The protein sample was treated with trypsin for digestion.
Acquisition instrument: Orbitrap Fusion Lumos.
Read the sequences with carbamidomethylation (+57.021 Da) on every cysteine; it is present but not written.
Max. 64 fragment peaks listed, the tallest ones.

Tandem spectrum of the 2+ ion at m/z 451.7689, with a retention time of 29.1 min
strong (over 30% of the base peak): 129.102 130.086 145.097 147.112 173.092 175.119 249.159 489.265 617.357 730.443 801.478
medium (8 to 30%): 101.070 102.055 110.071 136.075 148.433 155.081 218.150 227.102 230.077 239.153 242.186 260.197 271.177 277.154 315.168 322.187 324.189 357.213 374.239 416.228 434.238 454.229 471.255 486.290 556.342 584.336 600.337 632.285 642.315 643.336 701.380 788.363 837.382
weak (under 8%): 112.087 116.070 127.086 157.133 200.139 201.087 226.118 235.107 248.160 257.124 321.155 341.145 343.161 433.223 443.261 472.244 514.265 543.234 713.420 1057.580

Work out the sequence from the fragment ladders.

The neutral mass of the precursor (m/z 451.7689, 2+) is 901.523 Da.

y series | from C-terminus | start H2O + H+ (19.018):
y1 147.112: +128.094 = K
y2 260.197: +113.085 = L/I
y3 374.239: +114.042 = N
y4 489.265: +115.026 = D
y5 617.357: +128.092 = K
y6 730.443: +113.086 = L/I
y7 801.478: +71.035 = A
From the last y ion to the whole peptide (MH+): 101.05 = T

The b-ion series, read from the N-terminus, with a start of 1.007 (one proton):
b2 173.092: +172.085 = possibly A + T (order not shown)
b? 643.336: +470.244 = a gap, left open
What remains between the final b ion and the whole peptide (MH+, less water)? 241.18 = possibly K + L/I (order not shown)

So the match is TALKDNLK, and its mass works out to 901.523 Da. Note that the steps do not separate L from I.

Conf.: secure, 99%
Fragment matches: 129.102 is y1-H2O | 130.086 is y1-NH3 | 145.097 is a2 | 147.112 is y1 | 155.081 is b2-H2O | 173.092 is b2 | 230.077 is int. DN | 242.186 is y2-H2O | 260.197 is y2 | 343.161 is int. DNL | 357.213 is y3-NH3 | 374.239 is y3 | 471.255 is y4-H2O | 472.244 is y4-NH3 | 489.265 is y4 | 600.337 is y5-NH3 | 617.357 is y5 | 643.336 is b6 | 713.420 is y6-NH3 | 730.443 is y6 | 801.478 is y7